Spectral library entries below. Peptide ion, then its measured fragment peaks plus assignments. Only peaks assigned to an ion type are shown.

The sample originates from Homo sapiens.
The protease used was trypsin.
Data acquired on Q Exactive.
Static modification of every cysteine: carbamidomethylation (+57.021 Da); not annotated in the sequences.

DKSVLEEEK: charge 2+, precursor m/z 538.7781
(102.0556 8%) <immonium E>; (129.1026 100%) <y1-H2O>; (130.0866 11%) <y1-NH3>; (147.1130 18%) <y1>; (226.1189 25%) <b2-H2O>;
(231.0980 3%) <EE-CO internal>; (241.0823 5%) <EE-H2O internal>; (243.1345 10%) <LE internal>; (244.1288 11%) <b2>; (258.1451 17%) <y2-H2O>;
(259.0929 7%) <EE internal>; (276.1557 13%) <y2>; (313.1509 6%) <b3-H2O>; (331.1610 6%) <b3>; (372.1777 6%) <LEE internal>;
(387.1886 11%) <y3-H2O>; (405.1992 6%) <y3>; (534.2411 11%) <y4>; (647.3250 14%) <y5>; (746.3920 6%) <y6>;
(833.4254 19%) <y7>
Confidence: confident, 99%